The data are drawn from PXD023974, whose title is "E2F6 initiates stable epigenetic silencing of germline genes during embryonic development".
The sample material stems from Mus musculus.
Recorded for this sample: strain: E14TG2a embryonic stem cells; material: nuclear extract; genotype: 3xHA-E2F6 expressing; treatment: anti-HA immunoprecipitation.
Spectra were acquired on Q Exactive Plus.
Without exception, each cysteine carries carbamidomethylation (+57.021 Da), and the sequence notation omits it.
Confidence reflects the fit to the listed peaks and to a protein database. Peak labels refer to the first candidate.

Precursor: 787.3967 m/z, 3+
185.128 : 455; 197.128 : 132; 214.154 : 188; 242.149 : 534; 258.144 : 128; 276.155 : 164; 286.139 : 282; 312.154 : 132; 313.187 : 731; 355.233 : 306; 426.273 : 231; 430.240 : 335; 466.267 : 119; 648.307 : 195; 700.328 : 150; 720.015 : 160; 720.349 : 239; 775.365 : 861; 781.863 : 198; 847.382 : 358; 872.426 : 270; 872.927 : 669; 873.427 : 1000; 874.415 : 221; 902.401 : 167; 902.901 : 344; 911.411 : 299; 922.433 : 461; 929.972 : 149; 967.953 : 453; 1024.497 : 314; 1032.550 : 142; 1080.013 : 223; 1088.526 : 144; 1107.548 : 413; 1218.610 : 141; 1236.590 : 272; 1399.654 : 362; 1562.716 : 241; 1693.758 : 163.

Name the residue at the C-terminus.
Lysine, K.

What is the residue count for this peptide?
The peptide is 19 residues long.

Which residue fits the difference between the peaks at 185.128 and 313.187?
Spacing 128.059 -> glutamine (Q), residue mass 128.059.

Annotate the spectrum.
* 276.155 = y2+
* 775.365 = y6+
* 922.433 = y7+
* 1107.548 = y9+
* 1236.590 = y10+
* 1399.654 = y11+
* 700.328 = y11++
* 1562.716 = y12+
* 781.863 = y12++
* 1693.758 = y13+
* 847.382 = y13++
* 911.411 = y14++
* 967.953 = y15++
* 1024.497 = y16++
* 1088.526 = y17++
* 185.128 = b2+
* 313.187 = b3+
* 426.273 = b4+
* 258.144 = y2-H2O+
* 902.401 = y14-H2O++
* 902.901 = y14-NH3++
* 1080.013 = y17-NH3++
* 214.154 = int LQ-CO
* 242.149 = int LQ
* 355.233 = int LQL
* 430.240 = int GKFP

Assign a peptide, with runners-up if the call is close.
ALQLLQMYYEGKFPCLEEK (0.99)

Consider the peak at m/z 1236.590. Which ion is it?
m/z 1236.590 = y10+; the last 10 residues (EGKFPCLEEK), charge 1+.